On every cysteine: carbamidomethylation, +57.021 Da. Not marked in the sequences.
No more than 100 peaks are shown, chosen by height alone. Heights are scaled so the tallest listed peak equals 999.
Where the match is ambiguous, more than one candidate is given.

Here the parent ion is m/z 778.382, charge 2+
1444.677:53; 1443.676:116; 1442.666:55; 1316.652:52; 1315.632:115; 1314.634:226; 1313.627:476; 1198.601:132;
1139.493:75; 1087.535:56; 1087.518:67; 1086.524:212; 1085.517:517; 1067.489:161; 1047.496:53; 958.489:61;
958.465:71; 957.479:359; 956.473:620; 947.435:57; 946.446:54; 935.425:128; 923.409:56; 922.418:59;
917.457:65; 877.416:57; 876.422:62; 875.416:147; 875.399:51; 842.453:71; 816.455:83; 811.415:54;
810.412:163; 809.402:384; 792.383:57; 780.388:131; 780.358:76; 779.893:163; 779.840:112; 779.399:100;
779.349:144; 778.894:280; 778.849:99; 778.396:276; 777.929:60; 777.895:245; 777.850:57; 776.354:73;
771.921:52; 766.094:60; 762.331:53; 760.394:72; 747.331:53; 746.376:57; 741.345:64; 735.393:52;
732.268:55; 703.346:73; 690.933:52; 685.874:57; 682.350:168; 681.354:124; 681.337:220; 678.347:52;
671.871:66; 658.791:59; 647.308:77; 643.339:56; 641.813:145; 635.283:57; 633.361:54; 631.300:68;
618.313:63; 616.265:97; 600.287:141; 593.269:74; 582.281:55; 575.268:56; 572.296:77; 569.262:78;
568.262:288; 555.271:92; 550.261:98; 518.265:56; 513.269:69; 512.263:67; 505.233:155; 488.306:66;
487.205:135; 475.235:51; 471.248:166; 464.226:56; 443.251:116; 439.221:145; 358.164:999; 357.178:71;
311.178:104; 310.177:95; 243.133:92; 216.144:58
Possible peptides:
  IEDLEFQLEEYK - 0.99
PTMs: none | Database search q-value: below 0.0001 | Order not fixed by the main ion series: Y11-K12
Fragment matches: 358.164 (b3) | 956.473 (y7) | 1085.517 (y8) | 1313.627 (y10) | 809.402 (y6) | 957.479 (y7 13C) | 568.262 (y4) | 1314.634 (y10 13C) | 1086.524 (y8 13C) | 471.248 (b4) | 810.412 (y6 13C) | 1067.489 (y8-H2O) | 505.233 (DLEF internal) | 875.416 (b7) | 439.221 (y3) | 600.287 (b5) | 487.205 (EDLE internal) | 1198.601 (y9) | 681.354 (y5) | 443.251 (a4) | 1315.632 (y10 13C2) | 550.261 (y4-H2O) | 310.177 (y2) | 243.133 (b2) | 569.262 (y4 13C) | 572.296 (a5) | 1087.518 (y8 13C2) | 876.422 (b7 13C) | 958.489 (y7 13C2) | 792.383 (y6-NH3) | 518.265 (LEFQ internal) | 1087.535 (y8 13C2) | 582.281 (b5-H2O) | 1442.666 (y11) | 811.415 (y6 13C2)

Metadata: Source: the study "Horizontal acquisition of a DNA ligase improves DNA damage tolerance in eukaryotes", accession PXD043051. The material is from Adineta vaga. Experimental condition: material: whole animal soluble protein extract. The peptides come from proteins digested with trypsin. Acquisition was done on timsTOF Pro.